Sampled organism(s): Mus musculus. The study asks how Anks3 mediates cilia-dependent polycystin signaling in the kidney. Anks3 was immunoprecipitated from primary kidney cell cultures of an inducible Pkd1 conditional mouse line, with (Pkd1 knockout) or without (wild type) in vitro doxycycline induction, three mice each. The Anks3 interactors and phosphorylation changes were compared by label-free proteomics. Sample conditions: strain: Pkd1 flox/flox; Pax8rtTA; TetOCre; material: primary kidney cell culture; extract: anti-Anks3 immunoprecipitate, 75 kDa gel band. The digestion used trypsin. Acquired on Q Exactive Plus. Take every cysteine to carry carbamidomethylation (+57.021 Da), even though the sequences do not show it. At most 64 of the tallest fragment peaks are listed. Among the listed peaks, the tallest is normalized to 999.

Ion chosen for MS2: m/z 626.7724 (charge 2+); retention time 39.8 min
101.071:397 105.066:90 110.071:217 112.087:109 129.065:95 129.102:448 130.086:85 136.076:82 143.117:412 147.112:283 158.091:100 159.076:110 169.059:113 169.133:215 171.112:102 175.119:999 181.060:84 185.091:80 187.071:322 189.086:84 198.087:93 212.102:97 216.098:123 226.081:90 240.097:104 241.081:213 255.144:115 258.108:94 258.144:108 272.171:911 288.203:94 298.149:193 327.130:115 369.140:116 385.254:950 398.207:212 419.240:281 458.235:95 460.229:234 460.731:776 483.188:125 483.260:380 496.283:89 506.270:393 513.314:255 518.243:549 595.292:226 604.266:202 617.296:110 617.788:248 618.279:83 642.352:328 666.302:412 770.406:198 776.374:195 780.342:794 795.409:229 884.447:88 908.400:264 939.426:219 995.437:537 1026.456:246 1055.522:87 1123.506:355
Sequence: EGASQNCSFPR (very high, 99%)
Mods: only the fixed ones | Formula: C50H77N17O19S | Monoisotopic mass: 1251.5302 Da | Bonds covered: 9 of 10 | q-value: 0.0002 | Species: Mus musculus | Measured neutral mass: 1251.530 Da
Peak assignments:
- 101.07: imm(Q)
- 112.09: imm(R-NH3)
- 158.09: y1-NH3
- 159.08: a2
- 169.06: b2-H2O
- 175.12: y1
- 187.07: b2
- 198.09: internal GAS-H2O
- 216.10: internal GAS
- 240.10: b3-H2O
- 255.14: y2-NH3
- 258.11: b3
- 272.17: y2
- 327.13: b4-H2O
- 419.24: y3
- 506.27: y4
- 666.30: y5
- 780.34: y6
- 908.40: y7
- 995.44: y8